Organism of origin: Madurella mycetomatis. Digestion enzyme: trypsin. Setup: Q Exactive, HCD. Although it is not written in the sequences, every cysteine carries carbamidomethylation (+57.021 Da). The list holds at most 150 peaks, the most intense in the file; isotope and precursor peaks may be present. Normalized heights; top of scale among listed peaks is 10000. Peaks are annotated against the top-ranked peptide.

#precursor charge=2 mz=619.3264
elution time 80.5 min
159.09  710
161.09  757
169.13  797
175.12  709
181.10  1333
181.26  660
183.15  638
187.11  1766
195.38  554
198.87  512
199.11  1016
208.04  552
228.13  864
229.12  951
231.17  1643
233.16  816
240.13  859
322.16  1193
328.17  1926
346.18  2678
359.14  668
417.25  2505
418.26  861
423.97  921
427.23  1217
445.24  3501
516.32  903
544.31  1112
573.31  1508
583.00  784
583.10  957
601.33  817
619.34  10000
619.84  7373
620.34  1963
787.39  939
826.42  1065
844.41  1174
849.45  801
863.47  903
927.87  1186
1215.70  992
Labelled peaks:
* 169.13 = a2
* 228.13 = VGA internal
* 231.17 = y2
* 328.17 = PTF-H2O internal
* 346.18 = PTF internal
* 417.25 = a4
* 418.26 = a4 iso1
* 427.23 = b4-H2O
* 445.24 = b4
* 544.31 = b5
* 601.33 = b6
* 787.39 = b8
* 826.42 = b9-H2O
* 844.41 = b9
Best hit: VPTFVGADGYVL
Estimated probability: 0.99
Competing matches: none
Mods: none
Molecular formula: C59H88N12O17
Monoisotopic mass: 1236.6390 Da
Error: -0.6 ppm
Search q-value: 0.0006
Measured neutral mass: 1236.638 Da
Termini: one end was not made by the enzyme